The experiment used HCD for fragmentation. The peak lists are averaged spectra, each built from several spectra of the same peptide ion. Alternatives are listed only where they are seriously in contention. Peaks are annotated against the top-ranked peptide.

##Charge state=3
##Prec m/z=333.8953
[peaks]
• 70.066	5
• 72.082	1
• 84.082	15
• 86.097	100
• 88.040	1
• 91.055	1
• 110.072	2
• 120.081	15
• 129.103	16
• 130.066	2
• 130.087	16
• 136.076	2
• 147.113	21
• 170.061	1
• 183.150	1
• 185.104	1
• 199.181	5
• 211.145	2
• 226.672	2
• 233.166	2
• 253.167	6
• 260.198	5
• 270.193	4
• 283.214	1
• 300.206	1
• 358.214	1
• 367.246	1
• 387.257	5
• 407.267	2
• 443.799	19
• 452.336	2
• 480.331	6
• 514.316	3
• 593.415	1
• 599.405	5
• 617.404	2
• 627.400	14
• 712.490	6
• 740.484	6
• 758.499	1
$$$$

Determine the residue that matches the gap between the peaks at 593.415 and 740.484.
The separation is 147.069, consistent with phenylalanine (F) at residue mass 147.068.

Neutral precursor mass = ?
First m/z − 1.00728, then × 3: 998.664 Da.

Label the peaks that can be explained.
Imm-L/I 86.097
y1 147.113
y7++ 443.799
y1-H2O 129.103
y1-NH3 130.087
Imm-K-NH3 84.082
Imm-F 120.081
b6 740.484
b4 480.331
a6 712.490
y6++ 387.257
y2 260.198
Imm-P 70.066
a2 199.181
int. IR 270.193
int. RPIF 514.316
a4 452.336
y3 407.267
y5 617.404
int. PI 211.145
b5 593.415
int. IRP 367.246
int. PI-CO 183.150
int. PIF 358.214

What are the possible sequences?
IIRPIFLK, 0.99

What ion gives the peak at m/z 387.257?
It is y6++ at m/z 387.257: the last 6 residues (RPIFLK), charge 2+.

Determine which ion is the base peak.
Peak m/z 86.097 -> Imm-L/I: the immonium ion of leucine or isoleucine.

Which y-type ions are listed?
y1, y2, y3, y5, y6 and y7.

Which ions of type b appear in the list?
b4, b5 and b6.